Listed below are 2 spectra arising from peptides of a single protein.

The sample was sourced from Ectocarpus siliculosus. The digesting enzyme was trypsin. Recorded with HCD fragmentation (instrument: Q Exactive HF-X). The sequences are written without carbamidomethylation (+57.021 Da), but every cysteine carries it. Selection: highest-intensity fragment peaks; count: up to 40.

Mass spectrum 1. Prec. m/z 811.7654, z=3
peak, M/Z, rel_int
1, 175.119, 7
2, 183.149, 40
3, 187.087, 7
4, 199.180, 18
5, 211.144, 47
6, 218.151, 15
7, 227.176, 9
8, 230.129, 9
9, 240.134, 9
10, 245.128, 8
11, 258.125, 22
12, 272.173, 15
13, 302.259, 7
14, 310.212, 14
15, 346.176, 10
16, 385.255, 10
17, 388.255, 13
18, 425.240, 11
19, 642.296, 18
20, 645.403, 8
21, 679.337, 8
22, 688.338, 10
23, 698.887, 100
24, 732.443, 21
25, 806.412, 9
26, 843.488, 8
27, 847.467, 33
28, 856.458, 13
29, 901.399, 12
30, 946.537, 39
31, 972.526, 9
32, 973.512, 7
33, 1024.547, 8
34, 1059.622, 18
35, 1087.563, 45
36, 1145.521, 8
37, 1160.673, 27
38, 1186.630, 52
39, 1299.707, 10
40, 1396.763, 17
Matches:
1. AWEKQEEPFKTIVDSFLPRL - near certain
What each peak is: a2 at 230.129; b2 at 258.125; y3 at 385.255; y5 at 645.403; b11-NH3^2 at 679.337; y6 at 732.443; y7 at 847.467; b7 at 901.399; y8 at 946.537; y9 at 1059.622; b9 at 1145.521; y10 at 1160.673
Probably co-isolated: LLPLVDENDLIGLAK/2 at m/z 811.97, with y2 at 218.151; b2 at 227.176; y4 at 388.255; y8 at 843.488; y10 at 1087.563; y11 at 1186.630; y13 at 1396.763

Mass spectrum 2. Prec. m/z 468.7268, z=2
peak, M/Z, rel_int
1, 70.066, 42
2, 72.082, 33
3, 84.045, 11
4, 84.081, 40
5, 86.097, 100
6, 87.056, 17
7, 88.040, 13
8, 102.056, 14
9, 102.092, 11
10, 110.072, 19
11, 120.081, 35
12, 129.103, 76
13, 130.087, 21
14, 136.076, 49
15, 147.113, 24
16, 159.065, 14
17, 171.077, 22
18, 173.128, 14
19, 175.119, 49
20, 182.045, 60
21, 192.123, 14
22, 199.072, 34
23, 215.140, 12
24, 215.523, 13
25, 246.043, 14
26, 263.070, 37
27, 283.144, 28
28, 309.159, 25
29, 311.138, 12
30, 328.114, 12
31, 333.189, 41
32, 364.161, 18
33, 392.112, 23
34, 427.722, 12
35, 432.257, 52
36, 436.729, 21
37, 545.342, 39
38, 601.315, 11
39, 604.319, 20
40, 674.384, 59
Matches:
1. DM(+15.99)ELVSAR - near certain
What each peak is: V immonium at 72.082; E-H2O immonium at 84.045; L/I immonium at 86.097; a1 at 88.040; E immonium at 102.056; y1 at 175.119; b2-CH4SO at 199.072; b2 at 263.070; b3-CH4SO at 328.114; y3 at 333.189; b3 at 392.112; y4 at 432.257; precursor-CH4SO^2 at 436.729; y5 at 545.342; y6 at 674.384

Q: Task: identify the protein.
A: Photosystem II oxygen evolution complex protein PsbP (Esi_0254_0023, D8LJF7).

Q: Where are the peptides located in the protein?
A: DMELVSAR (163-170), AWEKQEEPFKTIVDSFLPRL (213-232).

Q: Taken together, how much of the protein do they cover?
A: That is 28 of 232 residues, so 12%.